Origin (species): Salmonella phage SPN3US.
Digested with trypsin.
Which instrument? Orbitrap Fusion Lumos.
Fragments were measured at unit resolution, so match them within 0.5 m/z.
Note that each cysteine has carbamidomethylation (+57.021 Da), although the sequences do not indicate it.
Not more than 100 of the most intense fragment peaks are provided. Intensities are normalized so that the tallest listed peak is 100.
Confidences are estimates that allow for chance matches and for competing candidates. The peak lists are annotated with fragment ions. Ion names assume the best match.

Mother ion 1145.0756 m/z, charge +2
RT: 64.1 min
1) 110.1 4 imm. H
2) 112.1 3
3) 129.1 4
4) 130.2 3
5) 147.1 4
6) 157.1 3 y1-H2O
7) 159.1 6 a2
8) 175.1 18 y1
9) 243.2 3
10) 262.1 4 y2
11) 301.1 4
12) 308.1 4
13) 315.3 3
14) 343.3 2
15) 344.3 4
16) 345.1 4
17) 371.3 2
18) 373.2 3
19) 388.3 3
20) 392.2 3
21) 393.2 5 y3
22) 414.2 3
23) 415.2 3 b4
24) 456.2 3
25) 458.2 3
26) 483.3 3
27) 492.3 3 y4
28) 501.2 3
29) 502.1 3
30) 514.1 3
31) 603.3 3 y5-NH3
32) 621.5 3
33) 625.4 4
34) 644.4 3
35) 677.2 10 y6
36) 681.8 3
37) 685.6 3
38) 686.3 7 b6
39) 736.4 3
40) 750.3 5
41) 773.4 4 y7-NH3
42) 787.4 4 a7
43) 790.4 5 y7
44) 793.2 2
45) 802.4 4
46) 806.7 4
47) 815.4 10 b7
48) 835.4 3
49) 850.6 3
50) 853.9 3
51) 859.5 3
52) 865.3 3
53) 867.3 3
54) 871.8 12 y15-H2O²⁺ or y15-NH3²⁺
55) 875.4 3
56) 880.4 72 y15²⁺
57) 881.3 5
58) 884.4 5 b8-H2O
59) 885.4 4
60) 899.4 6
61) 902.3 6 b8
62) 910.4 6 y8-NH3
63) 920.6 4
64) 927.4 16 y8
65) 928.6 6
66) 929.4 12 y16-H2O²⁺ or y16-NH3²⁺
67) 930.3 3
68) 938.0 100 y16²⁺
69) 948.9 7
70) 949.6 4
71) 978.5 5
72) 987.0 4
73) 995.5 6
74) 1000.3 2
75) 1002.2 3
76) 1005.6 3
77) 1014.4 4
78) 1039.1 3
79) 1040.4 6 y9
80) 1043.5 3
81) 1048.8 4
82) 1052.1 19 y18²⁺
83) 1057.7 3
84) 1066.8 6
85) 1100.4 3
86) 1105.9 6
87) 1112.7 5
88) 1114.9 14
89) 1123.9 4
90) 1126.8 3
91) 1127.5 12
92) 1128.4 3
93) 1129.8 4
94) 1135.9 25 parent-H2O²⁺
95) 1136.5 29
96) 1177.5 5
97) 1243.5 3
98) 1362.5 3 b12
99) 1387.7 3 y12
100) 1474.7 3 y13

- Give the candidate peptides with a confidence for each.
  GEIDDRESPLHIHLGQVMSR
Posterior probability: 0.99